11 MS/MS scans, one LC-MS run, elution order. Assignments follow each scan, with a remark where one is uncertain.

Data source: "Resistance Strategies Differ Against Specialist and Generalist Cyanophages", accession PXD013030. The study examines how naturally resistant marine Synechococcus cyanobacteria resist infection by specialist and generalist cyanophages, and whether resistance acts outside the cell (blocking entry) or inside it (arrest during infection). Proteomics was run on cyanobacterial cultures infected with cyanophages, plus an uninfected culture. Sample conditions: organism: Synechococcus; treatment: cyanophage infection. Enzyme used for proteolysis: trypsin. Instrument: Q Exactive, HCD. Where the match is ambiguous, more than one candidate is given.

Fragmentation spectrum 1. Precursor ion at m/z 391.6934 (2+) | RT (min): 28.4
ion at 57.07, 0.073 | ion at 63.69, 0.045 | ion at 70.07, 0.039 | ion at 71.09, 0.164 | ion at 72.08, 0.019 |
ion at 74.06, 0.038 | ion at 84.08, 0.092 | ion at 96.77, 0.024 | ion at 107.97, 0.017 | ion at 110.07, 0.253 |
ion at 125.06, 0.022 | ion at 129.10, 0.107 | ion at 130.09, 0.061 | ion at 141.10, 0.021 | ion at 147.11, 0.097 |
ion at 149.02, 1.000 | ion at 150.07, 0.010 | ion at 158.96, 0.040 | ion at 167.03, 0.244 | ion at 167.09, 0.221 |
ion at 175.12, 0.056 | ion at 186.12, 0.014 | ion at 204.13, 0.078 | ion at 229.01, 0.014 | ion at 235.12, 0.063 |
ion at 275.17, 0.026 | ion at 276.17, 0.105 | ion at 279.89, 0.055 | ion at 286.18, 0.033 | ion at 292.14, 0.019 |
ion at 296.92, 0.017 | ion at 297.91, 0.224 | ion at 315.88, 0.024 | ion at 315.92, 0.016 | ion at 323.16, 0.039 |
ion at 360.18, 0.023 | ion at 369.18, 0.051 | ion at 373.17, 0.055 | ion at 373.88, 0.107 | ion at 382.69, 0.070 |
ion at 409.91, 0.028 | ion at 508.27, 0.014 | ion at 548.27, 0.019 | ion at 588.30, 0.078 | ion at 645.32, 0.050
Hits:
1) HPSE[Carbamidomethyl]GAK (30%)
Peak assignments:
- 110.07: Imm-H
- 129.10: y1-H2O
- 147.11: y1
- 84.08: Imm-K-NH3
- 382.69: prec-H2O 2+
- 235.12: b2
- 130.09: y1-NH3
- 645.32: y6
- 323.16: y6 2+
- 70.07: Imm-P
- 275.17: y3
- 548.27: y5

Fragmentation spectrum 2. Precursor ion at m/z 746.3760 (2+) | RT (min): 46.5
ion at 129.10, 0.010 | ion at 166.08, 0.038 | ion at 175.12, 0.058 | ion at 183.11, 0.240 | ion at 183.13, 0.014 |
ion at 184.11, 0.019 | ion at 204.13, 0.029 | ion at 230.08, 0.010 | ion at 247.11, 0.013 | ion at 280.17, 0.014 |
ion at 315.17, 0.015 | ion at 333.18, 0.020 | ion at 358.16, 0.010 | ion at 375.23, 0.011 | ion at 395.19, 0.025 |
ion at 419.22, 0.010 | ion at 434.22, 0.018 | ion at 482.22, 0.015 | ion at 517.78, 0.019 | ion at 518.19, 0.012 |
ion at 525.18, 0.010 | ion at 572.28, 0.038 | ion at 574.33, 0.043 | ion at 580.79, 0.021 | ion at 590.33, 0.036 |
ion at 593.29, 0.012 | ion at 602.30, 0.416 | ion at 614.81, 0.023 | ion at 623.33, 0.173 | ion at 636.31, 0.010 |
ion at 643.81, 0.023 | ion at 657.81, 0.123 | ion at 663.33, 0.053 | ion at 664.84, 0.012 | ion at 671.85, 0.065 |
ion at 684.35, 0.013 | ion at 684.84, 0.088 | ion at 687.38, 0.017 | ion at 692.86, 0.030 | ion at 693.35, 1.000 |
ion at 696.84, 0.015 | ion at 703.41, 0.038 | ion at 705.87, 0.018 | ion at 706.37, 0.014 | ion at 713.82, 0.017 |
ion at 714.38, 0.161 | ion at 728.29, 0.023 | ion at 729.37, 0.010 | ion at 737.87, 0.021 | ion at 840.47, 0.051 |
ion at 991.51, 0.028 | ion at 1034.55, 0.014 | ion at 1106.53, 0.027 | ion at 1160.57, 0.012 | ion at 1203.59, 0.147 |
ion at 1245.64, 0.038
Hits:
1) VM[Oxidation]PNH[Carbamidomethyl]HLSQTVR (40%)
Peak assignments:
- 183.11: b2-CH4SO
- 623.33: y10 2+
- 714.38: prec-CH4SO 2+
- 175.12: y1
- 840.47: y7
- 1245.64: y10
- 703.41: y6
- 590.33: y5
- 614.81: y10-NH3 2+
- 737.87: prec-NH3 2+
- 517.78: y8 2+
- 696.84: y11 2+
- 280.17: b3-CH4SO
- 1034.55: y8
- 247.11: b2
- 664.84: y11-CH4SO 2+
- 375.23: y3

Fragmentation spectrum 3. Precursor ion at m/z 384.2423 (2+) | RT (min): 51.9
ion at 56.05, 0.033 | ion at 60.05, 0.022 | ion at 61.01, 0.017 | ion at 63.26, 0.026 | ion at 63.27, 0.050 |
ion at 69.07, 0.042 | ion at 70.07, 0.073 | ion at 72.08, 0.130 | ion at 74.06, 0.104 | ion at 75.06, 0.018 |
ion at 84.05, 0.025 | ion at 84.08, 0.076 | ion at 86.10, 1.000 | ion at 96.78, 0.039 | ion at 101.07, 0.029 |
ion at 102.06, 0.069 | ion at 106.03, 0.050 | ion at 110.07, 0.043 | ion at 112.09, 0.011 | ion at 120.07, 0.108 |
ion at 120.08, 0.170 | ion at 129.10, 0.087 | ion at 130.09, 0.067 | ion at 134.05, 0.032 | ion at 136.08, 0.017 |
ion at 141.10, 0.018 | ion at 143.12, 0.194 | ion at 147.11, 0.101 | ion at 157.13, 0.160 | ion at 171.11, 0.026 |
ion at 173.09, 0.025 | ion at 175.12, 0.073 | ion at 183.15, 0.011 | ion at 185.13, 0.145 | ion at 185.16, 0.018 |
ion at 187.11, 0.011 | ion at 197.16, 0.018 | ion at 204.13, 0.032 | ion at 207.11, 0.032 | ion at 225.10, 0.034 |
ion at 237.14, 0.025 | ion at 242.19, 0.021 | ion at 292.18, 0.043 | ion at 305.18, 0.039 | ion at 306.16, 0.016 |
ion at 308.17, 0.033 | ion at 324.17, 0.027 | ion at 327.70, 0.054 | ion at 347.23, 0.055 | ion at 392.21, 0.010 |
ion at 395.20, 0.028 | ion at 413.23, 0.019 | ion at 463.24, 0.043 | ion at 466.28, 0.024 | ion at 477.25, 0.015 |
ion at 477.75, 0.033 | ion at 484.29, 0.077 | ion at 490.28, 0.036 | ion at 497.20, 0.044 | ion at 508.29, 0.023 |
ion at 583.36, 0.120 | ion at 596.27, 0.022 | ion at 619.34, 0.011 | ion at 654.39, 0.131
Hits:
1) IAVHSLK (85%)
2) LAVHSLK (15%)
Mass alone cannot separate the I and L versions.
Explained intensity: 67% | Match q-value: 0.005
Peak assignments (best match):
- 86.10: Imm-L/I
- 143.12: int AV-CO
- 157.13: a2
- 185.13: b2
- 654.39: y6
- 72.08: Imm-V
- 583.36: y5
- 147.11: y1
- 129.10: y1-H2O
- 484.29: y4
- 84.08: Imm-K-NH3
- 130.09: y1-NH3
- 347.23: y3
- 327.70: y6 2+
- 110.07: Imm-H
- 292.18: y5 2+
- 490.28: b5-H2O
- 225.10: int HS
- 308.17: int AVH
- 395.20: int AVHS
- 324.17: int VHS
- 171.11: int AV
- 237.14: int VH
- 466.28: y4-H2O
- 508.29: b5
- 60.05: Imm-S
- 242.19: y2-H2O
- 306.16: int VHS-H2O

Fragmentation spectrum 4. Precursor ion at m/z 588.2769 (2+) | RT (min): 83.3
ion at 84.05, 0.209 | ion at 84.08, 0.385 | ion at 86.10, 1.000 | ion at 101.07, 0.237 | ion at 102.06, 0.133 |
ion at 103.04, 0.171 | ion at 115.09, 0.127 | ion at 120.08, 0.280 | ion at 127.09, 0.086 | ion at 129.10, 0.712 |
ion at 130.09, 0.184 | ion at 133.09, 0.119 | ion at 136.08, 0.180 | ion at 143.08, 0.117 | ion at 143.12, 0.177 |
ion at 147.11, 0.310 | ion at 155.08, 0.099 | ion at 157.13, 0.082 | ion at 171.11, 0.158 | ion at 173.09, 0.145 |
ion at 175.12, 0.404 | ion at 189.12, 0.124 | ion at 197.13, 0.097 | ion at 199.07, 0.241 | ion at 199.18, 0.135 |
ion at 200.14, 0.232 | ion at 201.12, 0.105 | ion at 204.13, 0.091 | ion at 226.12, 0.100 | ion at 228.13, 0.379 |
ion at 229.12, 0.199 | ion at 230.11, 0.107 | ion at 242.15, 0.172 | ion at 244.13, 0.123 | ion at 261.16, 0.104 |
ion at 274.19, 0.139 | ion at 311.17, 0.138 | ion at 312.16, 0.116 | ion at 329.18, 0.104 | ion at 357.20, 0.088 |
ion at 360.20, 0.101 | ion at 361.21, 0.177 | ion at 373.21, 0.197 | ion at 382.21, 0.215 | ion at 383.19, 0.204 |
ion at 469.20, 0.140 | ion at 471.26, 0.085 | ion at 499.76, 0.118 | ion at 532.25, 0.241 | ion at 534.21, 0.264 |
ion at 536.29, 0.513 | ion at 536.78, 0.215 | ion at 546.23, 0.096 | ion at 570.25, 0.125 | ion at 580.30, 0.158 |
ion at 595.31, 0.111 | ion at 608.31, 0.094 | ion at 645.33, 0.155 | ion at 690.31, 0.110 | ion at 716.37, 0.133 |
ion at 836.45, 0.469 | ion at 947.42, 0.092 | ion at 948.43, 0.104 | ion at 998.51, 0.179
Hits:
1) IDAC[Carbamidomethyl]ALGN[Deamidated]GAGR (80%)
Peak assignments:
- 86.10: Imm-L/I
- 175.12: y1
- 532.25: y6
- 229.12: b2
- 645.33: y7
- 716.37: y8
- 201.12: a2
- 948.43: y10 M+1
- 360.20: y4
- 947.42: y10

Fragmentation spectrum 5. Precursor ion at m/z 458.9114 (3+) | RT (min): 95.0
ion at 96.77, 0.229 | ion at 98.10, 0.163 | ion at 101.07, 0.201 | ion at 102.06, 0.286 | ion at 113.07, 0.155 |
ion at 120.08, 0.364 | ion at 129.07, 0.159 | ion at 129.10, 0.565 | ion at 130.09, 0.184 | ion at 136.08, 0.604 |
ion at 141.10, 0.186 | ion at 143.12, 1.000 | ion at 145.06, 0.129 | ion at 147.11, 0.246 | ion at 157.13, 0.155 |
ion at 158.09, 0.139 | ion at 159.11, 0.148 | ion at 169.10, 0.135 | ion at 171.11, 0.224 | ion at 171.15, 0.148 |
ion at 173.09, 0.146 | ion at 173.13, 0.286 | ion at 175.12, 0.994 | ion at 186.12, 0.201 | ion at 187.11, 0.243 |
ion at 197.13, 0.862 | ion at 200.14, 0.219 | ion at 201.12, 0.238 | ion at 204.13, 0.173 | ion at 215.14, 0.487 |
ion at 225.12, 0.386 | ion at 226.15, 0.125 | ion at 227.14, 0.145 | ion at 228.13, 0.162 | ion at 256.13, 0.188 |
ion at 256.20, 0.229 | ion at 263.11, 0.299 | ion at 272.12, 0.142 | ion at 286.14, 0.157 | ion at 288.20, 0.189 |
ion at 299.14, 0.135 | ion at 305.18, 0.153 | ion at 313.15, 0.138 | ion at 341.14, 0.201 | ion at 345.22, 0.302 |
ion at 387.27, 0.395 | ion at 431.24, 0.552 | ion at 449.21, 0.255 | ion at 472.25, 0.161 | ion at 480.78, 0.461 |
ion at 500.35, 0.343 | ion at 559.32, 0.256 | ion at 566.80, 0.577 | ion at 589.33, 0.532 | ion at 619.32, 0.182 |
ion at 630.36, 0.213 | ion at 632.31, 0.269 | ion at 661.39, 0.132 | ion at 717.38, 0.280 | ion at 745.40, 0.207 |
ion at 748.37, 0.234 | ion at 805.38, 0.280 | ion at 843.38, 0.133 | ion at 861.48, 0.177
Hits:
1) ELGDVSK[Carbamidomethyl]SDLVR (70%)
Peak assignments:
- 175.12: y1
- 566.80: y10 2+
- 431.24: y7 2+
- 589.33: y5
- 215.14: a2
- 480.78: y8 2+
- 387.27: y3
- 225.12: b2-H2O
- 102.06: a1
- 861.48: y7
- 286.14: int LGD
- 272.12: int GDV
- 158.09: y1-NH3

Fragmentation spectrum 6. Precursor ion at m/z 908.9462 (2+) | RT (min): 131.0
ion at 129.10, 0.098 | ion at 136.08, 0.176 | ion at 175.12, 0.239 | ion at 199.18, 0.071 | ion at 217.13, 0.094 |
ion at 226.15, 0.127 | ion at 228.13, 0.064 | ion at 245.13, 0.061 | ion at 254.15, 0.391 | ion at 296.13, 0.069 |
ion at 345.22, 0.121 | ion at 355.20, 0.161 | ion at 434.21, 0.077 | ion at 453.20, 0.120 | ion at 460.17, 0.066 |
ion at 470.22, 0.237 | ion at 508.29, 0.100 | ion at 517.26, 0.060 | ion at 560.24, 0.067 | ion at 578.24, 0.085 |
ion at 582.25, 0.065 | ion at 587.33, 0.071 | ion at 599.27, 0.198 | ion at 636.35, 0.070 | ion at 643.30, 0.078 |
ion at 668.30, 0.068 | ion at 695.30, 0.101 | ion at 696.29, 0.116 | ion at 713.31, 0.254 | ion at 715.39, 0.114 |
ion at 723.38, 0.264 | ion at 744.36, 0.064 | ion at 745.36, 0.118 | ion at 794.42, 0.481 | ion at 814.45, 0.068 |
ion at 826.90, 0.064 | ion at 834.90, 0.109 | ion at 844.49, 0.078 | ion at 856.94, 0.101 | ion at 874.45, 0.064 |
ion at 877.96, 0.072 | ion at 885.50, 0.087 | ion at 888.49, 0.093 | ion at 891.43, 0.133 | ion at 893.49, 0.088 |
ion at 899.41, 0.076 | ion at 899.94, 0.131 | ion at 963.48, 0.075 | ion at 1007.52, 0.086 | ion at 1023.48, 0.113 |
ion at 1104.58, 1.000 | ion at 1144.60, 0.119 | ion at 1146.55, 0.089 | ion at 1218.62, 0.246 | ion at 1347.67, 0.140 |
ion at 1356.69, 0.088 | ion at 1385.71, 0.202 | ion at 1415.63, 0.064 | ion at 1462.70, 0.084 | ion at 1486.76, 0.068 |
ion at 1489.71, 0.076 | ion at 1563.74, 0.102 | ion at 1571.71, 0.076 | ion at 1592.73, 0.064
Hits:
1) [Delta:H(2)C(2)]-LNTDENPNVASQYGIR (80%)
Peak assignments:
- 1104.58: y10
- 794.42: y7
- 254.15: b2
- 723.38: y6
- 713.31: b6
- 1218.62: y11
- 175.12: y1
- 470.22: b4
- 599.27: b5
- 136.08: Imm-Y
- 355.20: b3
- 1347.67: y12
- 899.94: prec-H2O 2+
- 226.15: a2
- 345.22: y3
- 453.20: b4-NH3
- 696.29: b6-NH3
- 1023.48: b9
- 1563.74: y14
- 695.30: b6-H2O
- 508.29: y4
- 893.49: y8
- 1007.52: y9
- 1462.70: y13
- 636.35: y5
- 460.17: int NTDE
- 582.25: b5-NH3

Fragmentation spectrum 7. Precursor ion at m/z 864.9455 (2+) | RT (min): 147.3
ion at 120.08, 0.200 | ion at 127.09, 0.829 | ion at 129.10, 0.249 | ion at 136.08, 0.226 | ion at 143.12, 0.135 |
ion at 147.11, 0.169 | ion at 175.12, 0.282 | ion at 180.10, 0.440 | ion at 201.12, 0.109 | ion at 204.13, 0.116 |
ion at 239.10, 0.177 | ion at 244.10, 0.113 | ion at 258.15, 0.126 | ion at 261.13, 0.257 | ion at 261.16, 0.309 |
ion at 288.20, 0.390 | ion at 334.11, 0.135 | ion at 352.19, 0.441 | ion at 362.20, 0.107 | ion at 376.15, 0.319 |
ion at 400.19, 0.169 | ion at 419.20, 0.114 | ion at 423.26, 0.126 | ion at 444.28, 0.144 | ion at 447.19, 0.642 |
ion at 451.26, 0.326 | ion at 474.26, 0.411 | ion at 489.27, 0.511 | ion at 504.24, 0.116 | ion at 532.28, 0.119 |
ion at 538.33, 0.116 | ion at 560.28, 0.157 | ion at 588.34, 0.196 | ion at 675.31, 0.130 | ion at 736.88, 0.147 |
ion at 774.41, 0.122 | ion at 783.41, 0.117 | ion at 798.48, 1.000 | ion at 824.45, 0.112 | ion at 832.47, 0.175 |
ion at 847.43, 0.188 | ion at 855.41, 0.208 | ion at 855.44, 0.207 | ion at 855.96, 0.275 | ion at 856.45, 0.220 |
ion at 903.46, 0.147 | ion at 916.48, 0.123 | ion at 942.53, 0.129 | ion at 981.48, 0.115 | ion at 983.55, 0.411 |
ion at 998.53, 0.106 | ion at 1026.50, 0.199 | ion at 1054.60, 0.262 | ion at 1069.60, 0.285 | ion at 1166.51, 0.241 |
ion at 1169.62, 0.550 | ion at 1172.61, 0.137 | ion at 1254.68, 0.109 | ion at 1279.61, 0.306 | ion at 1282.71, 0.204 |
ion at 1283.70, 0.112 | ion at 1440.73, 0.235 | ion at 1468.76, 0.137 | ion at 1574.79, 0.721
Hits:
1) LM[Oxidation]DAIDAGQPLVLD[Carbamidomethyl]GK (70%)
Peak assignments:
- 798.48: y7
- 447.19: b4
- 1169.62: y11
- 489.27: y4
- 983.55: y9
- 1054.60: y10
- 261.13: b2
- 129.10: y1-H2O
- 1282.71: y12
- 588.34: y5
- 147.11: y1
- 560.28: b5
- 1468.76: y14
- 334.11: int M[Oxidation]DA
- 675.31: b6
- 532.28: a5
- 204.13: y2
- 419.20: a4

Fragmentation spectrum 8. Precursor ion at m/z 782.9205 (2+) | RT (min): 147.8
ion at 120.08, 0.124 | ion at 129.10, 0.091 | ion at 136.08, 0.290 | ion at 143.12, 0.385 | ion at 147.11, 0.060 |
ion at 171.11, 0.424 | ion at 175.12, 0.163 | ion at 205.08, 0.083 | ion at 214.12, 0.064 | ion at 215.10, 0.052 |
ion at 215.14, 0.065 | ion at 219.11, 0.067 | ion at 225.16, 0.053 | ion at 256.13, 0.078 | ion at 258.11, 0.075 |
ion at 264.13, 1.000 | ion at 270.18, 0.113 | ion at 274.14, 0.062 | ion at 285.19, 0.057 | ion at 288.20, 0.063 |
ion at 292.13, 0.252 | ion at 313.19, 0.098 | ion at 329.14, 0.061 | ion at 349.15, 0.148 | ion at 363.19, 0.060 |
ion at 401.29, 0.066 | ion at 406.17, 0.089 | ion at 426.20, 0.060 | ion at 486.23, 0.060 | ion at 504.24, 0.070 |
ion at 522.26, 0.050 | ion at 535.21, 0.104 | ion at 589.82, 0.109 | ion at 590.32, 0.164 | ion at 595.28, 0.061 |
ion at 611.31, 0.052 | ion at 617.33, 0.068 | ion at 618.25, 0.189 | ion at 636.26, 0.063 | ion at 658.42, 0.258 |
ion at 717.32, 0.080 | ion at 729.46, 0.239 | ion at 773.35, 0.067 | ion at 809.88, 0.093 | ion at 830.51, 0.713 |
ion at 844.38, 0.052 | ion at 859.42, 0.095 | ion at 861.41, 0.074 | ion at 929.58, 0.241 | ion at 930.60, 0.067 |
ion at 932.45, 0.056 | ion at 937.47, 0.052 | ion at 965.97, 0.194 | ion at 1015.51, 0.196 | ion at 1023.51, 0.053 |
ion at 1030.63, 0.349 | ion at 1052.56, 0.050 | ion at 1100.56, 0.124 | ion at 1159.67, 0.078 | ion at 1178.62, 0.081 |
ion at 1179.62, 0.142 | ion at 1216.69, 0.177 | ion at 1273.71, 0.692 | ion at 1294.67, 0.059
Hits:
1) [Carbamidomethyl]-AYGGETVTAGSILIR (65%)
Peak assignments:
- 264.13: a2
- 830.51: y8
- 1273.71: y13
- 1030.63: y10
- 136.08: Imm-Y
- 658.42: y6
- 292.13: b2
- 929.58: y9
- 729.46: y7
- 618.25: b6-H2O
- 1216.69: y12
- 175.12: y1
- 349.15: b3
- 535.21: b5
- 406.17: b4
- 717.32: b7-H2O
- 1159.67: y11
- 401.29: y3
- 288.20: y2

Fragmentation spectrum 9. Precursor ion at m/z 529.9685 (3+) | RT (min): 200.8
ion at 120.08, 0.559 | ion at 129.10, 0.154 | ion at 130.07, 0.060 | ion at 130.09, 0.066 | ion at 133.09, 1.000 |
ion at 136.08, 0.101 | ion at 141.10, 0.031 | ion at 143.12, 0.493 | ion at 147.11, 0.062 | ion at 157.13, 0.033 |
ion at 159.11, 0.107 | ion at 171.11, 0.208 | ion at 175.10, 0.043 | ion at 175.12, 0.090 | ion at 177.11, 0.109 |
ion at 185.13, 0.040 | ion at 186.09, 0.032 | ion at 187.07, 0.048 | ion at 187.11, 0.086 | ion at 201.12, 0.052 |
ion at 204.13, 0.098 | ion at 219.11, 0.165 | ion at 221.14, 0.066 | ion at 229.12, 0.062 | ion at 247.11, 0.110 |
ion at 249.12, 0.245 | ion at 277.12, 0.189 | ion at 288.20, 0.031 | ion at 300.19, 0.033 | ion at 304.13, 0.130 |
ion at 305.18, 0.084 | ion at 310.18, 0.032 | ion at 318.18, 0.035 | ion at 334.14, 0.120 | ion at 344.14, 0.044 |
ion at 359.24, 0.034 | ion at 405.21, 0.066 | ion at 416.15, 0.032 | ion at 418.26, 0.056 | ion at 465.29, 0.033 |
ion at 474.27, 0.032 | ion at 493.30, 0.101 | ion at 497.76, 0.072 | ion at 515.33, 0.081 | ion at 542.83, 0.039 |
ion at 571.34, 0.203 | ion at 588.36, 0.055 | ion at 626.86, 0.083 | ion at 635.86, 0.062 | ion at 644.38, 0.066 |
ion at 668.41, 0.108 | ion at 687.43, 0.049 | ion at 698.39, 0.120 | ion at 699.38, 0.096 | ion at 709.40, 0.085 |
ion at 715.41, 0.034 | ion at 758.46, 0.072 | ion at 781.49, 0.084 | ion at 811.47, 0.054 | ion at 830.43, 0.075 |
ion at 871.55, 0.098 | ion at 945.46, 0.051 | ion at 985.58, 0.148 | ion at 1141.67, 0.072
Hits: no peptide assigned

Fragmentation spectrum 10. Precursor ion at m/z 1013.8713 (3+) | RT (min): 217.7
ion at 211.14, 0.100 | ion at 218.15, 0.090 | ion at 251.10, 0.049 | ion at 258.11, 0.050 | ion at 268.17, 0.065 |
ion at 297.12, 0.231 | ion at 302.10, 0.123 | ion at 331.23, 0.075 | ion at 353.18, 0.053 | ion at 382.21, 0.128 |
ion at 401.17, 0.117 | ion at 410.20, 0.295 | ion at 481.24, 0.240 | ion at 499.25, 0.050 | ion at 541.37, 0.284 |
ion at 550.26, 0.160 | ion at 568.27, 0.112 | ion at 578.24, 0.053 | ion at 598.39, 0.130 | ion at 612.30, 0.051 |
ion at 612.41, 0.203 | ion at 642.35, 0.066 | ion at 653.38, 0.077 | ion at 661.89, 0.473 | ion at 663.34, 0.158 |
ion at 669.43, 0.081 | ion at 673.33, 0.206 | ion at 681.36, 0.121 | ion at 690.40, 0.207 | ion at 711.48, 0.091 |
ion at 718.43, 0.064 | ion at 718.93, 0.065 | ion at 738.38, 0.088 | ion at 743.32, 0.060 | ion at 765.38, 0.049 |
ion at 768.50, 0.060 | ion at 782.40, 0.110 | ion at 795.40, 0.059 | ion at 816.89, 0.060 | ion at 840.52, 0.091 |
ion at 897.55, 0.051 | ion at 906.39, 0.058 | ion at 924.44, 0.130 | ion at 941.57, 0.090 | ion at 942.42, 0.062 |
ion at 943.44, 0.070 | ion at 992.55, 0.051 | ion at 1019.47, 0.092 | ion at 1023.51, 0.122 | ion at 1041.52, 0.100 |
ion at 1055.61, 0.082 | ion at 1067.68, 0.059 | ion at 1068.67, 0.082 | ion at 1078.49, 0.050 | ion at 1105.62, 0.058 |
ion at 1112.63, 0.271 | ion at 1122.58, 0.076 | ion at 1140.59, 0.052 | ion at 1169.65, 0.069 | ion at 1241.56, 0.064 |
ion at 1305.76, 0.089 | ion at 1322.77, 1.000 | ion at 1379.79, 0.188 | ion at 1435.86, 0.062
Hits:
1) E[Carbamidomethyl]QLASLGGEVVGEDYLPLGNTEVAPIIAK (50%)
Peak assignments:
- 1322.77: y13
- 661.89: y13 2+
- 410.20: b3-H2O
- 541.37: y5
- 1112.63: y11
- 481.24: b4-H2O
- 297.12: b2-H2O
- 612.41: y6
- 924.44: b9-H2O
- 382.21: int PLGN
- 302.10: int GED
- 1023.51: b10-H2O
- 681.36: b6-H2O
- 401.17: int VGED
- 568.27: b5-H2O
- 1041.52: b10
- 211.14: int LP
- 840.52: y8
- 711.48: y7
- 218.15: y2
- 941.57: y9
- 1305.76: y13-NH3
- 738.38: b7-H2O
- 1055.61: y10
- 653.38: y13-NH3 2+
- 1122.58: b11-H2O
- 331.23: y3
- 718.93: y14 2+ M+1
- 268.17: int PLG
- 718.43: y14 2+
- 1435.86: y14
- 795.40: b8-H2O
- 1140.59: b11
- 612.30: int PLGNTE
- 499.25: b4

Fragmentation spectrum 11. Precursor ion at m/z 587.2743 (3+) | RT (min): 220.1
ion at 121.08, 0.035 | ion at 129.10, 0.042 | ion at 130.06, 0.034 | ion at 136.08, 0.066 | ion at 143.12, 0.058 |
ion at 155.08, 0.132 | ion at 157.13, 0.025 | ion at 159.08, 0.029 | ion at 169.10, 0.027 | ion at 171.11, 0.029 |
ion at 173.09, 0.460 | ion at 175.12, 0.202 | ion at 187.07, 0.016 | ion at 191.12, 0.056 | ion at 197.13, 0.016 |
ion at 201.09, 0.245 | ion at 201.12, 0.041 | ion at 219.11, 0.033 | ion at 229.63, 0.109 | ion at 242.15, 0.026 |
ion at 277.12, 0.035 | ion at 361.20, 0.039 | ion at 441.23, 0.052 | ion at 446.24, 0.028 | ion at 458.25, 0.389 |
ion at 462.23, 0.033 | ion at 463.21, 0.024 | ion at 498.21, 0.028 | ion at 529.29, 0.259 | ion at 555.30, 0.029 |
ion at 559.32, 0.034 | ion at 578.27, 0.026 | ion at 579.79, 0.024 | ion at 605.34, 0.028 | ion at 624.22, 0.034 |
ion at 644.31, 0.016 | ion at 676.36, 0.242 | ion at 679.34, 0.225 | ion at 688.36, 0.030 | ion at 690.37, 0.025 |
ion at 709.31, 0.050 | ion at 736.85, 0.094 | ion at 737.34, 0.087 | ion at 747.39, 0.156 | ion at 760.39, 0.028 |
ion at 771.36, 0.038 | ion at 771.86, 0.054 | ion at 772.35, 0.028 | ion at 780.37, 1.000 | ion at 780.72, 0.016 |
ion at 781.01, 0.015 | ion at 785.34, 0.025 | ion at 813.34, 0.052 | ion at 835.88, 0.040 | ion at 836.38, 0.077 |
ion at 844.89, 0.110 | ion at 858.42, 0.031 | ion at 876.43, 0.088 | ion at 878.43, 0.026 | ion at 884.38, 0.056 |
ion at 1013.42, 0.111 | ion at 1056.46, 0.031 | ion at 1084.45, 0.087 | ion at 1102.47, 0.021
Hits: no peptide assigned